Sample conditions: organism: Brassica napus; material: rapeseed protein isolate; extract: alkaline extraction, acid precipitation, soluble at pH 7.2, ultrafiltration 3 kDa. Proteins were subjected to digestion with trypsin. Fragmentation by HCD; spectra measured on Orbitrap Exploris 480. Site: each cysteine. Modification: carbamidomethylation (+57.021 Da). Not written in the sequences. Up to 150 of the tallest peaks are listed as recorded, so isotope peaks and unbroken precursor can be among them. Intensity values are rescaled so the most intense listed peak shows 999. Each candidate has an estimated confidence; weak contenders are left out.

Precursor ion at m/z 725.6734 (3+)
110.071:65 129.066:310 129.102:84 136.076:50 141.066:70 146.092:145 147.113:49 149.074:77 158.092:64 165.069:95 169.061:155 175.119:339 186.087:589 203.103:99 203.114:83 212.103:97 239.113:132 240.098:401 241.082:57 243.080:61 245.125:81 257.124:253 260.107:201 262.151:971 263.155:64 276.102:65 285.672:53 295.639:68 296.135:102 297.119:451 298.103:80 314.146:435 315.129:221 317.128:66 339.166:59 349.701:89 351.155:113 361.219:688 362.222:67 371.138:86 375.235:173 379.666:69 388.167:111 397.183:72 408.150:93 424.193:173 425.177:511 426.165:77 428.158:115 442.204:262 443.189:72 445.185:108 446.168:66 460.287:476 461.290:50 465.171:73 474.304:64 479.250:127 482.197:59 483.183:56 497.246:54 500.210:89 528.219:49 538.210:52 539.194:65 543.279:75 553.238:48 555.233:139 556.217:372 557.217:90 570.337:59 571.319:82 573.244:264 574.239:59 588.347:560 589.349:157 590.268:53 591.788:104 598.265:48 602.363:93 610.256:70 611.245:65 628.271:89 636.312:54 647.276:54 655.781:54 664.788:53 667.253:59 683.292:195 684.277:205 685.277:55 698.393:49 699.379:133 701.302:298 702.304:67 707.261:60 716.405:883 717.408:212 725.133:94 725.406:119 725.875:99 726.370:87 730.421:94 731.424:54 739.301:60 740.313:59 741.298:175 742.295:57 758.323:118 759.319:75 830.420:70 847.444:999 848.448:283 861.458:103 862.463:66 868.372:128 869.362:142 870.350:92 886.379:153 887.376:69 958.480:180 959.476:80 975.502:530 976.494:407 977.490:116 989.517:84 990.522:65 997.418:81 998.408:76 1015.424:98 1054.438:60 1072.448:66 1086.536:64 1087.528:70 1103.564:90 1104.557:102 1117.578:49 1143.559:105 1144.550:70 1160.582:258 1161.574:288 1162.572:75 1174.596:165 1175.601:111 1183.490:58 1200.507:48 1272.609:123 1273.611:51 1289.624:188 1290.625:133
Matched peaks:
y1+	175.119
y2+	262.151
y3+	361.219
y4+	460.287
y5+	588.347
y6+	716.405
y7+	847.444
y8+	975.502
y9+	1103.564
y10+	1160.582
y11+	1289.624
b2+	257.124
b3+	314.146
b4+	442.204
b5+	573.244
b6+	701.302
b7+	758.323
b8+	886.379
b9+	1015.424
b10+	1072.448
b11+	1200.507
y1-NH3+	158.092
y2-NH3+	245.125
y5-H2O+	570.337
y5-NH3+	571.319
y5-H2O++	285.672
y6-H2O+	698.393
y6-NH3+	699.379
y6-H2O++	349.701
y7-NH3+	830.420
y8-NH3+	958.480
y8-H2O++	479.250
y9-NH3+	1086.536
y9-H2O++	543.279
y10-NH3+	1143.559
y11-NH3+	1272.609
y11-H2O++	636.312
b2-H2O+	239.113
b2-NH3+	240.098
b3-H2O+	296.135
b3-NH3+	297.119
b4-H2O+	424.193
b4-NH3+	425.177
b5-H2O+	555.233
b5-NH3+	556.217
b6-H2O+	683.292
b6-NH3+	684.277
b7-H2O+	740.313
b7-NH3+	741.298
b8-H2O+	868.372
b8-NH3+	869.362
b9-H2O+	997.418
b9-NH3+	998.408
b10-H2O+	1054.438
QG internal	186.087
QM internal	260.107
GQQ[Deamidated] internal	315.129
GQM internal	317.128
QMQ internal	388.167
QGQQ[Deamidated] internal	443.189
QGQM internal	445.185
y2+ iso1	263.155
y3+ iso1	362.222
y4+ iso1	461.290
b5-NH3+ iso1	557.217
y5+ iso1	589.349
b6-NH3+ iso1	685.277
b6+ iso1	702.304
y6+ iso1	717.408
b7-NH3+ iso1	742.295
y7+ iso1	848.448
b8+ iso1	887.376
y8-NH3+ iso1	959.476
y11-NH3+ iso1	1273.611
y11+ iso1	1290.625
Top hit: QQGQMQGQQ[Deamidated]GQQMQQVVSR
Estimated probability: 0.98
Modified residues: deamidation on Q9
Molecular formula: C85H143N31O32S2
Theoretical neutral mass: 2173.9957 Da
Mass error: +1.2 ppm
Bond coverage: 17 of 18
Protein: Bifunctional inhibitor/plant lipid transfer protein/seed storage helical domain-containing protein (HID58_001665, A0ABQ8EK46)
Position in protein: 133-151
Measured neutral mass: 2173.998 Da